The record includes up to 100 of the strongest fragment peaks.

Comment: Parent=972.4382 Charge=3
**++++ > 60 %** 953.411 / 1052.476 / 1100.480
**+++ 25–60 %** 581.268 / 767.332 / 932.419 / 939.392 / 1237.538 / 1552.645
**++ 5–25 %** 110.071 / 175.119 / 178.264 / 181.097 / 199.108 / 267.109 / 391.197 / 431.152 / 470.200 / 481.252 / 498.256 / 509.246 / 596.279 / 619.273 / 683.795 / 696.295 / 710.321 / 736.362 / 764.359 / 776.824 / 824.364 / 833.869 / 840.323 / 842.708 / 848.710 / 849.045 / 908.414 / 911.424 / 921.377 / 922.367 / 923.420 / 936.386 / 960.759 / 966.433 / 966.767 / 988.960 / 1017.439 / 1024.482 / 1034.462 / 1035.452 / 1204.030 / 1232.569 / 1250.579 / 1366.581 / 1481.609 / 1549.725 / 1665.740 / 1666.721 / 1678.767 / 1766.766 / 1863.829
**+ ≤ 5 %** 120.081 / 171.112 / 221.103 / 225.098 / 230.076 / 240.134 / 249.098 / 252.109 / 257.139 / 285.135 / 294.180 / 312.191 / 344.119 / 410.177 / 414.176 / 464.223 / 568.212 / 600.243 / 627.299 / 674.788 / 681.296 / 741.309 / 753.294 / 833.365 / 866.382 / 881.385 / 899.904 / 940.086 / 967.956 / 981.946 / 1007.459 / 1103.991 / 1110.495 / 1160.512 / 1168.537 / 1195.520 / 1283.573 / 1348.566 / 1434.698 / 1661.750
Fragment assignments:
175.119  y(1) +R
581.268  y(4) +NYE
696.295  y(5) +D
767.332  y(6) +A
953.411  y(7) +W
1100.480  y(8) +F
1237.538  y(9) +H
619.273  y(9)++
1366.581  y(10) +E
683.795  y(10)++
1481.609  y(11) +D
741.309  y(11)++
1552.645  y(12) +A
776.824  y(12)++
1665.740  y(13) +I
833.365  y(13)++
1766.766  y(14) +T
1863.829  y(15) +P
932.419  y(15)++
988.960  y(16)++ +I
1160.512  y(19)++ +NND
1204.030  y(20)++ +S
509.246  b(5)
596.279  b(6) +S
710.321  b(7) +N
824.364  b(8) +N
939.392  b(9) +D
470.200  b(9)++
1052.476  b(10) +I
1250.579  b(12) +PT
1434.698  b(14) +IA
1549.725  b(15) +D
1678.767  b(16) +E
908.414  b(17)++ +H
981.946  b(18)++ +F
936.386  y(7)-NH3
1348.566  y(10)-H2O
674.788  y(10)-H2O++
923.420  y(15)-H2O++
1195.520  y(20)-NH3++
240.134  b(3)-H2O
921.377  b(9)-H2O
922.367  b(9)-NH3
1034.462  b(10)-H2O
1035.452  b(10)-NH3
1232.569  b(12)-H2O
1661.750  b(16)-NH3
899.904  b(17)-NH3++
481.252  a(5)
1024.482  a(10)
966.433  precursor-H2O+++
966.767  precursor-NH3+++
171.112  internal PT-CO
181.097  internal PT-H2O
199.108  internal PT
225.098  internal HS
230.076  internal ND
249.098  internal EH-H2O
252.109  internal NH
257.139  internal HF-CO
267.109  internal EH
285.135  internal HF
294.180  internal IPT-H2O
312.191  internal IPT
344.119  internal NND
410.177  internal SANH
414.176  internal EHF
431.152  internal SNND
498.256  internal PTIAD
627.299  internal PTIADE
110.071  immonium H
120.081  immonium F
833.869  y(13)++ iso1
First choice: VSANHSNNDIPTIADEHFWADNYER
Probability: 0.99
Competing matches: none close
PTMs: none
Intensity explained: 88%
Taxon: Saccharomyces cerevisiae
Cleavage: one end was not made by the enzyme

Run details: Organism: Saccharomyces cerevisiae. Recorded for this sample: material: recombinant full-length Sgo1 with condensin holo-complex; treatment: BS3 crosslinking; extract: gel band, GluC then trypsin digest. Proteins were subjected to digestion with trypsin. Recorded on Orbitrap Fusion Lumos.